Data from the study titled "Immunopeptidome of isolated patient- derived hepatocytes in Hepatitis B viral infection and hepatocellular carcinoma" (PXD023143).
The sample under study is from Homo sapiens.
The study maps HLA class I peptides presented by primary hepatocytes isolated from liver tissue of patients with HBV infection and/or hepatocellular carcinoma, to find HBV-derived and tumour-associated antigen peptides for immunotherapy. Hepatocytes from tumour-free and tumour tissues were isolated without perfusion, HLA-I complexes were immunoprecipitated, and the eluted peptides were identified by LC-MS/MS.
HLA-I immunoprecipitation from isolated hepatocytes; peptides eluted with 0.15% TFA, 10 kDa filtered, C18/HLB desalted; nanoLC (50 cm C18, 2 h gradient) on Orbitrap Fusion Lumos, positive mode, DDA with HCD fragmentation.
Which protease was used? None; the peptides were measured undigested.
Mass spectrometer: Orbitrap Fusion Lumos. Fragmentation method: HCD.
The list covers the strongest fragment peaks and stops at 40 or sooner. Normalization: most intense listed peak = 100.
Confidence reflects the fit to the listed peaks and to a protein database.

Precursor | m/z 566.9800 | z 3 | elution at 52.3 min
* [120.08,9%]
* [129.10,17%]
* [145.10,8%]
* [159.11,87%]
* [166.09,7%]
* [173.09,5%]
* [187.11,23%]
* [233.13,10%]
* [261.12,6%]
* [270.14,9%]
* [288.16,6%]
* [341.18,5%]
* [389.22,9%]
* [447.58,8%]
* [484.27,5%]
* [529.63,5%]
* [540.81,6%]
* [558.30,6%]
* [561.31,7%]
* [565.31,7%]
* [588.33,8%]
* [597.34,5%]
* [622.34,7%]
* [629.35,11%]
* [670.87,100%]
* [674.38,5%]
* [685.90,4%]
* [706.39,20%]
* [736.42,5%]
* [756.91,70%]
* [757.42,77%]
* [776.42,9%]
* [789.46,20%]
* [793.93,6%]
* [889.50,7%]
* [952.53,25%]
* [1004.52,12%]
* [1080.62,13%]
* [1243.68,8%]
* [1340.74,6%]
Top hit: SVTAPYKYPRKIEF [confident]
Modified residues: none
Elemental formula: C81H123N19O21
Calculated mass: 1697.9141 Da
Mass error: +2.4 ppm
Matched intensity: 81%
Backbone bonds with an ion: 8 of 13
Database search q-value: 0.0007
Interpreted peaks:
y_1: 166.09
y_6: 789.46
y_7: 952.53
y_8: 1080.62
y_8²⁺: 540.81
y_9: 1243.68
y_9²⁺: 622.34
y_10: 1340.74
y_10²⁺: 670.87
y_11²⁺: 706.39
y_12²⁺: 756.91
b_2: 187.11
b_3: 288.16
b_3-H2O: 270.14
b_4-H2O: 341.18
a_2: 159.11
internal-TA-CO: 145.10
internal-TA: 173.09
internal-PY-CO: 233.13
internal-PY: 261.12
internal-PYK: 389.22
F immonium: 120.08
y_12²⁺ M+1: 757.42